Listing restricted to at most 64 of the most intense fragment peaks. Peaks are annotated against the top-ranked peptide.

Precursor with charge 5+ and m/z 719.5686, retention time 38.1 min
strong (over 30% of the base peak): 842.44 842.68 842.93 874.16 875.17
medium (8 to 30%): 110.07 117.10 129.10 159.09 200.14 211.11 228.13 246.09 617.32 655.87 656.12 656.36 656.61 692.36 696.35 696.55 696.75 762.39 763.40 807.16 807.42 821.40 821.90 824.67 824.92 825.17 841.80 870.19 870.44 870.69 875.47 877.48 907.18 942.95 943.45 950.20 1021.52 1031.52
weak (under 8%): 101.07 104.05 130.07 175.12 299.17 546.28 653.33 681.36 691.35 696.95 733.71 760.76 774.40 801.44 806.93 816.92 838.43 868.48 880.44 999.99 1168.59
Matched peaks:
175.12: y1 +R
546.28: y4 +HYA
801.44: y7 +AIA
1021.52: y9 +GY
1168.59: y10 +F
653.33: y11 2+ +H
838.43: y15 2+
228.13: b2 +VQ
299.17: b3 +A
211.11: b2-NH3
200.14: a2
101.07: imm(Q)
104.05: imm(M)
110.07: imm(H)
Match: VQAAMAEGDERARKIYETIGVHFGYAIAHYAR
How sure: 90%
Alternative assignments: none in contention
Mods: none; Formula: C160H245N47O46S; Source protein: ROK family protein (Amuc_0590, B2UPF0); Observed mass: 3592.807 Da; Order not fixed by the main ion series: V1-Q2, A4-E17, T18-V21, G24-Y25, A26-A28, H29-A31

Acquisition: Taxon: Akkermansia muciniphila ATCC BAA-835. Conditions of this sample: strain: MucT (ATCC BAA-835); material: cells; medium: basal medium; treatment: vehicle control; time: 21 h. The protease here was trypsin. Spectra were acquired by HCD fragmentation; the instrument was Orbitrap Exploris 480.